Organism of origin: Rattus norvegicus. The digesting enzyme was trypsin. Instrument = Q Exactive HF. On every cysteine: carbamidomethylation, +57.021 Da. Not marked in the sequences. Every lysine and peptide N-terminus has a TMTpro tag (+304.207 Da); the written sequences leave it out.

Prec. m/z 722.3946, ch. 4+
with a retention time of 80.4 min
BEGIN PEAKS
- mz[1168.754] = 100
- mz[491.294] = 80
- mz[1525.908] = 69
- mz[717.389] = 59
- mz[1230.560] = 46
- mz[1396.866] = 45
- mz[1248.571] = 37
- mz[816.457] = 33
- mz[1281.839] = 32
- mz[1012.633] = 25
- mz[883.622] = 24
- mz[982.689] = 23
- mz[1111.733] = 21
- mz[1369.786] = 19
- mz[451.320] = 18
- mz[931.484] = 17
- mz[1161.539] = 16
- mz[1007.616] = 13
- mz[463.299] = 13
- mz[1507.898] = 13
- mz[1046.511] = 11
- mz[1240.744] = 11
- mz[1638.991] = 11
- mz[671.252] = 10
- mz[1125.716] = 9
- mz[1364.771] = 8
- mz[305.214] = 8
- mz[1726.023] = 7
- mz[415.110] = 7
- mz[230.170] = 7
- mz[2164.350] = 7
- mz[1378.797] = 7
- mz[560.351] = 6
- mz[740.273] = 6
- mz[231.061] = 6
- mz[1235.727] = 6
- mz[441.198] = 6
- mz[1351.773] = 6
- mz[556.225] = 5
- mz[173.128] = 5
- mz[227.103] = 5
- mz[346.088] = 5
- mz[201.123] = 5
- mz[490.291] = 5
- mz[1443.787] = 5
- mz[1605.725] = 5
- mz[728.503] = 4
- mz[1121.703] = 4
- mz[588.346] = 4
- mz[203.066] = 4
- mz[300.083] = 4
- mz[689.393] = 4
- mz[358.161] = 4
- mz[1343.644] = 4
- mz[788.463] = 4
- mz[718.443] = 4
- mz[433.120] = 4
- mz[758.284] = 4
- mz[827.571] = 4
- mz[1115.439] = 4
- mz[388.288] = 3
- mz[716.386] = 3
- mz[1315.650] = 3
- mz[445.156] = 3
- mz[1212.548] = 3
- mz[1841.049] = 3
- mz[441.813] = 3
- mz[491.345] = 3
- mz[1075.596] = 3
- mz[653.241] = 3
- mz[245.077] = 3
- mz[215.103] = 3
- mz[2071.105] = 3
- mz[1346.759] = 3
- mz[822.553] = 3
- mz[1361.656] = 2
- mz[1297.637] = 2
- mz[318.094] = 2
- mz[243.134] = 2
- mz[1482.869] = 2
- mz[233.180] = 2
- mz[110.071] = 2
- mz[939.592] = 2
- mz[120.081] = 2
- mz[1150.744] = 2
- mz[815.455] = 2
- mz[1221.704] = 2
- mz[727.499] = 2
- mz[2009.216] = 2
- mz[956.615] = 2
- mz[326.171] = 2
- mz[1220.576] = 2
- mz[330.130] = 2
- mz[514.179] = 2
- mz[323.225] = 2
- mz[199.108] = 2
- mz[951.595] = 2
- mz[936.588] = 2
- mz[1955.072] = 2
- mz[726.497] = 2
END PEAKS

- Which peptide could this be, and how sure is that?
  * WPEVDDDSIEDLGEVKK, probability 99%

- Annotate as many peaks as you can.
  173.128	int(SI-CO)
199.108	int(PE-CO)
201.123	int(SI)
203.066	int(DS)
215.103	int(VD)
227.103	int(PE)
231.061	int(DD)
243.134	int(IE)
245.077	int(ED)
300.083	int(DDS-H2O)
305.214	cleaved tag
318.094	int(DDS)
326.171	int(PEV)
330.130	int(VDD)
346.088	int(DDD)
358.161	int(IED)
433.120	int(DDDS)
441.198	int(PEVD)
445.156	int(VDDD)
451.320	y1
463.299	a1
491.294	b1
556.225	int(PEVDD)
560.351	a2
588.346	b2
671.252	int(PEVDDD)
689.393	a3
717.389	b3
718.443	int(GEVK)
788.463	a4
816.457	b4
883.622	y2
931.484	b5
982.689	y3
1046.511	b6
1111.733	y4
1150.744	y5-H2O
1161.539	b7
1168.754	y5
1220.576	a8
1230.560	b8-H2O
1248.571	b8
1281.839	y6
1343.644	b9-H2O
1361.656	b9
1396.866	y7
1443.787	prec 2+
1507.898	y8-H2O
1525.908	y8
1605.725	b11
1638.991	y9
1726.023	y10
1841.049	y11
2071.105	y13

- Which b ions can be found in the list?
  b1, b2, b3, b4, b5, b6, b7, b8, b9 and b11.

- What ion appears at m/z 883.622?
  Assignment for m/z 883.622: y2, i.e. the last 2 residues (KK), charge 1+.